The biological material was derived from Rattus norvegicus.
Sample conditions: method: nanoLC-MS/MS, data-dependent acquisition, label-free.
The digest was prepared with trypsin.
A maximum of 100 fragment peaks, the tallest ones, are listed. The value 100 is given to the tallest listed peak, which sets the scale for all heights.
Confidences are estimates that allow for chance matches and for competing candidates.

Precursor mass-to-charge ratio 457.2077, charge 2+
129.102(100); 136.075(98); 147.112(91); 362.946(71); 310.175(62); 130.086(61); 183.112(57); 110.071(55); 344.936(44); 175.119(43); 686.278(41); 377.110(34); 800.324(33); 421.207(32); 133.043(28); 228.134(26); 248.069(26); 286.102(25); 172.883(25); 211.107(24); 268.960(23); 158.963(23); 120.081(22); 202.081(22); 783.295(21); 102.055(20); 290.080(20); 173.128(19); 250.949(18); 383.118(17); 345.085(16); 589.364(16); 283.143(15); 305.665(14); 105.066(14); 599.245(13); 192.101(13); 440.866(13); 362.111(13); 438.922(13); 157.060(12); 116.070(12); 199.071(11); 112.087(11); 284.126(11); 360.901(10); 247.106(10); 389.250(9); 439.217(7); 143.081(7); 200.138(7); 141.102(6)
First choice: LNSC[Carbamidomethyl]EYK [secure, 99%]
Formula: C38H60N10O14S
Monoisotopic mass: 912.4011 Da
Precursor error: -0.3 ppm
Matched intensity: 50%
Cleavages seen: 6 of 6
Measured neutral mass: 912.401 Da
Peptide ends: one end was not made by the enzyme
Residues the ladder does not order: none
Peak identities:
y1-H2O 129.102
imm(Y) 136.075
y1 147.112
y2 310.175
y1-NH3 130.086
y5 686.278
int. SC[Carbamidomethyl]E 377.110
y6 800.324
y3-H2O 421.207
imm(C(cam)) 133.043
b2 228.134
b2-NH3 211.107
y6-NH3 783.295
imm(E) 102.055
y4 599.245
int. NSC[Carbamidomethyl] 362.111
y3 439.217
a2 200.138